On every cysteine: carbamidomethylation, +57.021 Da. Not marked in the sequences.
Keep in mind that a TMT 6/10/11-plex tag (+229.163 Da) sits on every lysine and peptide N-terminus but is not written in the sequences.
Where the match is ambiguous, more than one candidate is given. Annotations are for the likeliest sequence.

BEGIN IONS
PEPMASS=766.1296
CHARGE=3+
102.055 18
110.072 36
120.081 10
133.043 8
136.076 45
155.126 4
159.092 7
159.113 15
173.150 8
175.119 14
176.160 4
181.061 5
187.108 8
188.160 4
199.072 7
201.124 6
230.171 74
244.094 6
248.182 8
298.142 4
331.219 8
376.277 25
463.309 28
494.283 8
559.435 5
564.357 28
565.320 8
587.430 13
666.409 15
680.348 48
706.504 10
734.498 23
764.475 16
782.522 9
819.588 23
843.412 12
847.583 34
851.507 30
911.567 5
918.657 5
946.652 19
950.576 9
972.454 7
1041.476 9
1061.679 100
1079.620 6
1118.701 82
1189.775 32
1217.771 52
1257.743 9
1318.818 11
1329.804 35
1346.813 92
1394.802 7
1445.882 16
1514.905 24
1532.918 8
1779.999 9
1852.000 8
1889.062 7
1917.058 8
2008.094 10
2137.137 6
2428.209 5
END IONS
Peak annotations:
mz,ion
376.28,y(1) +K
463.31,y(2) +S
564.36,y(3) +T
764.48,y(5) +VT
851.51,y(6) +S
950.58,y(7) +V
1079.62,y(8) +E
587.43,b(1) +K
734.50,b(2) +F
847.58,b(3) +I
946.65,b(4) +V
1061.68,b(5) +D
1118.70,b(6) +G
1217.77,b(7) +V
1346.81,b(8) +E
1445.88,b(9) +V
1532.92,b(10) +S
1514.91,b(10)-H2O
559.44,a(1)
706.50,a(2)
819.59,a(3)
918.66,a(4)
1189.78,a(7)
1318.82,a(8)
159.11,int. VS-CO
187.11,int. VS
201.12,int. VT
102.06,immonium E
120.08,immonium F
230.17,intact tag
Top hit: KFIVDGVEVSVTTSK
Estimated confidence: confident
PTMs: only the fixed ones; Molecular formula: C96[13C]12H181N20[15N]3O30; Matched intensity: 68%; Bonds covered: 13 of 14; Protein match: STE20-like serine/threonine-protein kinase (SLK, Q9H2G2); Position in protein: 797-811; Species: Homo sapiens; Residues whose order the peaks leave open: V11-T12

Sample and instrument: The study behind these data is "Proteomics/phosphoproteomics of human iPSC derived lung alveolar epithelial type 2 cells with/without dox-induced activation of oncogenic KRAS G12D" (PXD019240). Species sampled: Homo sapiens. The peptides result from digestion with trypsin. Measured on Q Exactive HF-X. The peak lists were processed by MaxQuant, which moves fragments of known charge to their 1+ m/z.